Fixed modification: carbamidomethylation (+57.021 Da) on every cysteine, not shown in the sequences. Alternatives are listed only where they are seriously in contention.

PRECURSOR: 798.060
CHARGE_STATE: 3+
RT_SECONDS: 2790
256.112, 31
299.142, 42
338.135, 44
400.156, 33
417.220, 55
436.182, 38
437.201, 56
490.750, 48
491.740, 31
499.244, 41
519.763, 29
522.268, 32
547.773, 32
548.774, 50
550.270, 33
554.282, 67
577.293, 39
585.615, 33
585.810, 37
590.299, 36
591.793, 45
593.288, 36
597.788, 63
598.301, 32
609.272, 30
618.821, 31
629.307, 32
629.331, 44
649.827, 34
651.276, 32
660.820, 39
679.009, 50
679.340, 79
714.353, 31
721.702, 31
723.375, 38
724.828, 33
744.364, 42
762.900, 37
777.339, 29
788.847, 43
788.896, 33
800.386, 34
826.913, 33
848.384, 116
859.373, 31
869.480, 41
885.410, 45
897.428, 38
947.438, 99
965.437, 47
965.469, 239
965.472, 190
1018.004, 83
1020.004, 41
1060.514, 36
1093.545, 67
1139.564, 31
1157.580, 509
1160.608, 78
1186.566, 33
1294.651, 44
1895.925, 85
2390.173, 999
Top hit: NDKHNFQ(deam)LTVTGAPQWHNQR 0.55; else NDKHN(deam)FQLTVTGAPQWHNQR 0.10
Fragment annotation (top candidate):
- y3, 417.220
- b9^2, 550.270
- y4, 554.282
- y10^2, 597.788
- b5, 609.272
- y17^3, 679.009
- y17^3 isotope, 679.340
- b13^2, 714.353
- y18^3, 721.702
- b15^2, 826.913
- y7, 965.469
- y17^2, 1018.004
- y9, 1093.545
- y19^2, 1139.564

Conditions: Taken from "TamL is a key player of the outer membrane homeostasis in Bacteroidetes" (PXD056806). The biological material was derived from Flavobacterium johnsoniae. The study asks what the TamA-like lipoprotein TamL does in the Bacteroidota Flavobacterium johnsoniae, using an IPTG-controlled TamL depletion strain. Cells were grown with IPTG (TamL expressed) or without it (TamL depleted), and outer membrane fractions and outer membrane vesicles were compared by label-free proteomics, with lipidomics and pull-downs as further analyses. Sample details: medium: CYE medium. The proteins were cleaved with trypsin. Acquisition instrument: timsTOF Pro.